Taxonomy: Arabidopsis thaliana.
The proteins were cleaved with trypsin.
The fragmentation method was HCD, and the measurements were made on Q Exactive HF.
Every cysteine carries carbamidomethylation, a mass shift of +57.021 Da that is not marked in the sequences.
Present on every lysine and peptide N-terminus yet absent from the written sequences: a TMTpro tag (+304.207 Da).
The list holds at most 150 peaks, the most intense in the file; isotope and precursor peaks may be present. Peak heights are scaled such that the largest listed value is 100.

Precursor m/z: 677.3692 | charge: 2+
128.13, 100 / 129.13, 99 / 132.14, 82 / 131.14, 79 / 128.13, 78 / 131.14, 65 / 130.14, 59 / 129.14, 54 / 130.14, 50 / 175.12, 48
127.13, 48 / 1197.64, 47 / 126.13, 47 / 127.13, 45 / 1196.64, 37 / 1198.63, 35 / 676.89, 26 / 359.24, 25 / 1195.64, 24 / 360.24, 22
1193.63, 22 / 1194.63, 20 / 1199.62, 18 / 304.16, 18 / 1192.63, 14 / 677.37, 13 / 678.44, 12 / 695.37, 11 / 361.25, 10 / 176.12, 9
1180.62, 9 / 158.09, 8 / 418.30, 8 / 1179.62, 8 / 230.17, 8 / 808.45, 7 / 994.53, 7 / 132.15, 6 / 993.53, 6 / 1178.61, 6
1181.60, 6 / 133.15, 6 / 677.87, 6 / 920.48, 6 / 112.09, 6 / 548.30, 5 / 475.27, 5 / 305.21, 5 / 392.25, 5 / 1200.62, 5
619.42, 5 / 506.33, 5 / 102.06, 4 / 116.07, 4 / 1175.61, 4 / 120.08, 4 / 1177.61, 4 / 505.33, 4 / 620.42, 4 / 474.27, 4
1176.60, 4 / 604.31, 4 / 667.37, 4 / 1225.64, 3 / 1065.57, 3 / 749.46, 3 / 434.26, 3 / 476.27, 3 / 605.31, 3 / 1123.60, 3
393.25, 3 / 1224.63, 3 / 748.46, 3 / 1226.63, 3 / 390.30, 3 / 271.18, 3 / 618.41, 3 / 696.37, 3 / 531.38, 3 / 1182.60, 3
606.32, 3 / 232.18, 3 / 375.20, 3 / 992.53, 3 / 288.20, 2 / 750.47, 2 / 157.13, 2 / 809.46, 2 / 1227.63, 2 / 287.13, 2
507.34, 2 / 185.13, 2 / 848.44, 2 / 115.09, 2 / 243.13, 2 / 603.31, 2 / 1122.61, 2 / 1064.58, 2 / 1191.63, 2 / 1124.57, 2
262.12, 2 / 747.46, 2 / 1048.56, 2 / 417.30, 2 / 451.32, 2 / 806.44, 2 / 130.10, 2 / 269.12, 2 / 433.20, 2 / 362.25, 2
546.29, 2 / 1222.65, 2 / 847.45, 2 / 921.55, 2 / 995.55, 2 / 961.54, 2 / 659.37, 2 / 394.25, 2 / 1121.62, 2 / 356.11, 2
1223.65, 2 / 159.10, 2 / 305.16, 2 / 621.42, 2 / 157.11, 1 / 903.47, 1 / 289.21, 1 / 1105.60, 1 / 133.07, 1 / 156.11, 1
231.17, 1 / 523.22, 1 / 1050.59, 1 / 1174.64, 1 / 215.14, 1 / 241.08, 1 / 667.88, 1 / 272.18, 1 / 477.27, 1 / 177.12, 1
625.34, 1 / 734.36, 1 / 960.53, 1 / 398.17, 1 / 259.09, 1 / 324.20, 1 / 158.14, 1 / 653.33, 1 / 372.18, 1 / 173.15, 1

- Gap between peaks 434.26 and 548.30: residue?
  With a residue mass of 114.04, asparagine (N) matches the gap of 114.04.

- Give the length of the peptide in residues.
  Length: 8 residues.

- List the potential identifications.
  ENFILEER [high]

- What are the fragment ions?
  102.06 -> imm(E) | 112.09 -> imm(R-NH3) | 120.08 -> imm(F) | 126.13 -> reporter | 127.13 -> reporter | 127.13 -> reporter | 128.13 -> reporter | 128.13 -> reporter | 129.13 -> reporter | 129.14 -> reporter | 130.14 -> reporter | 130.14 -> reporter | 131.14 -> reporter | 131.14 -> reporter | 132.14 -> reporter | 132.15 -> reporter | 133.15 -> reporter | 157.11 -> y1-H2O | 158.09 -> y1-NH3 | 159.10 -> y1-NH3 iso1 | 175.12 -> y1 | 176.12 -> y1 iso1 | 287.13 -> y2-NH3 | 304.16 -> y2 | 305.16 -> y2 iso1 | 305.21 -> whole tag | 372.18 -> int. LEE | 375.20 -> int. NFI | 433.20 -> y3 | 434.26 -> b1 | 546.29 -> y4 | 548.30 -> b2 | 659.37 -> y5 | 667.37 -> a3 | 677.37 -> prec^2 | 677.87 -> prec^2 iso1 | 695.37 -> b3 | 696.37 -> b3 iso1 | 806.44 -> y6 | 808.45 -> b4 | 809.46 -> b4 iso1 | 903.47 -> y7-NH3 | 920.48 -> y7 | 921.55 -> b5 | 1050.59 -> b6 | 1179.62 -> b7 | 1180.62 -> b7 iso1

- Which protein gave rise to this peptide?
  Branched-chain-amino-acid aminotransferase-like protein 1 (At3g05190, Q8W0Z7), residues 482 to 489; the same sequence is also encoded elsewhere (other genes: 5).